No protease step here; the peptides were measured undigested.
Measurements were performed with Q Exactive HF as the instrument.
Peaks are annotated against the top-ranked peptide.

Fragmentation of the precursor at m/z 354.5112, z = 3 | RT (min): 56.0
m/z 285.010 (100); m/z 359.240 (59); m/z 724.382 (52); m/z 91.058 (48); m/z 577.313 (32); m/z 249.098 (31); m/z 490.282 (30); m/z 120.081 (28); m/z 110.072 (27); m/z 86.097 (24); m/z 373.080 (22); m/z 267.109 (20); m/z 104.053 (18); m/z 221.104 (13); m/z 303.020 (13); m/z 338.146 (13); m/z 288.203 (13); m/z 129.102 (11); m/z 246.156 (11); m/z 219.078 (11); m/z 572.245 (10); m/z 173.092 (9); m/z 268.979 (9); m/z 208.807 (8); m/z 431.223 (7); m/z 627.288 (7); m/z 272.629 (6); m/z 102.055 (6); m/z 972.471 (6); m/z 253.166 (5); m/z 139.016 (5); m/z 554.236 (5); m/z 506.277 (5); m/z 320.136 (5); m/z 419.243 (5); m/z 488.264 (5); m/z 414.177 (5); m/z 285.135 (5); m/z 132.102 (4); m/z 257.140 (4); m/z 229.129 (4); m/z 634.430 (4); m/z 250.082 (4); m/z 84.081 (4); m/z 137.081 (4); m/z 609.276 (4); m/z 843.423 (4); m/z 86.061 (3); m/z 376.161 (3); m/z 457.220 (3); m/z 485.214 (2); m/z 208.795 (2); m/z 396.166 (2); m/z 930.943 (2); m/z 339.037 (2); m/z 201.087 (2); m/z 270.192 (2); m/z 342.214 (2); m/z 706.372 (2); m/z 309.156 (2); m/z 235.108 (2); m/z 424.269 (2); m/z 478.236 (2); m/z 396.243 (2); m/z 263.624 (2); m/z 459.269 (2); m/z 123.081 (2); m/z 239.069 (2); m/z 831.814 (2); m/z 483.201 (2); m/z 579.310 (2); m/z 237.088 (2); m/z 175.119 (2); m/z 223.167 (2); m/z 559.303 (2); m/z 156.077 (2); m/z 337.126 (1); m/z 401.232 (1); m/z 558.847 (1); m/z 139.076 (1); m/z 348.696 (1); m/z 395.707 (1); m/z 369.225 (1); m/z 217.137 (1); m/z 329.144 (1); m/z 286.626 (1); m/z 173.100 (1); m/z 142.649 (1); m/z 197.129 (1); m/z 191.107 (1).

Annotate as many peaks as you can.
y2 = 246.16; y3 = 359.24; y4 = 490.28; y5 = 577.31; y6 = 724.38; y7 2+ = 431.22; b2 = 201.09; b3 = 338.15; b4 = 485.21; b5 = 572.25; b5 2+ = 286.63; b8 = 972.47; y2-NH3 = 229.13; y3-NH3 = 342.21; y5-H2O = 559.30; y6-H2O = 706.37; y7-H2O = 843.42; b3-H2O = 320.14; b5-H2O = 554.24; a2 = 173.09; a4 = 457.22; internal SM = 219.08; internal FS = 235.11; internal EH-H2O = 249.10; internal HF-CO = 257.14; internal EH = 267.11; internal IR = 270.19; internal HF = 285.14; internal EHF-H2O = 396.17; internal MIR = 401.23; internal EHF = 414.18; internal SMIR = 488.26; immonium L/I = 86.10; immonium E = 102.06; immonium M = 104.05; immonium H = 110.07; immonium F = 120.08

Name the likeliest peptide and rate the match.
AEHFSMIRA
Match confidence: 99%

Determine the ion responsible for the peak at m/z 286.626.
m/z 286.626 is labelled b5 2+, which refers to the first 5 residues (AEHFS), charge 2+.

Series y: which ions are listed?
y2, y3, y4, y5, y6 and y7.

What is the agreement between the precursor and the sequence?
The m/z should be 354.5114 in theory, so the error is -0.6 ppm.

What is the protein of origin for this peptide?
RNA-binding E3 ubiquitin-protein ligase MEX3C (MEX3C, Q5U5Q3), residues 297 to 305; it is shared, with other genes numbering 2.